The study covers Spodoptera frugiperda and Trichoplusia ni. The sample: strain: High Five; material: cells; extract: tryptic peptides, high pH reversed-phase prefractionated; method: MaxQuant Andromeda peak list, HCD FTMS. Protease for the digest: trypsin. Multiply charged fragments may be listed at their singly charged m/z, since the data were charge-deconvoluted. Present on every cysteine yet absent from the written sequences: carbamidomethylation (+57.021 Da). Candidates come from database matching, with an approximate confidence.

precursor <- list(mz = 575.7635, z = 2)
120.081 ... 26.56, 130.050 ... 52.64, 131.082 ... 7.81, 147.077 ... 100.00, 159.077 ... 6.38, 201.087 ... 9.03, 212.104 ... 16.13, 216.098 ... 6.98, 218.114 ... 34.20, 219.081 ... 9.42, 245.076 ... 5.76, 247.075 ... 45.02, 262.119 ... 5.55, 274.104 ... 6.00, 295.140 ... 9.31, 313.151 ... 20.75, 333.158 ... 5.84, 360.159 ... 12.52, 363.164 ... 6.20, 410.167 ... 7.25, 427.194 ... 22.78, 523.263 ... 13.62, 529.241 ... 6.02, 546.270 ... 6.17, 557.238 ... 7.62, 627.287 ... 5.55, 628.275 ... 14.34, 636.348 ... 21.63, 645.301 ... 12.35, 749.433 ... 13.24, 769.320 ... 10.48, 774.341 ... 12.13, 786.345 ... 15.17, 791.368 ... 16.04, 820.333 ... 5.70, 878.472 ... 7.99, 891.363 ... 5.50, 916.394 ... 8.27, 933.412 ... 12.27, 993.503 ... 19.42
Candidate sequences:
#1 MDLPNTNFAQ (0.99)
Molecular formula: C49H75N13O17S | Monoisotopic mass: 1149.5125 Da | Mass error: -0.0 ppm | Explained intensity: 75% | Cleavages seen: 5 of 9 | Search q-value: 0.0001 | Measured neutral mass: 1149.512 Da
Ions assigned: {"147.077": "y1", "218.114": "y2", "791.368": "y7", "247.075": "b2", "360.159": "b3", "786.345": "b7", "933.412": "b8", "130.050": "y1-NH3", "201.087": "y2-NH3", "774.341": "y7-NH3", "769.320": "b7-NH3", "916.394": "b8-NH3", "219.081": "a2", "212.104": "PN internal", "216.098": "NT internal", "262.119": "NF internal", "295.140": "PNT-H2O internal", "313.151": "PNT internal", "333.158": "NFA internal", "363.164": "TNF internal", "427.194": "PNTN internal", "645.301": "PNTNFA internal", "120.081": "imm F"}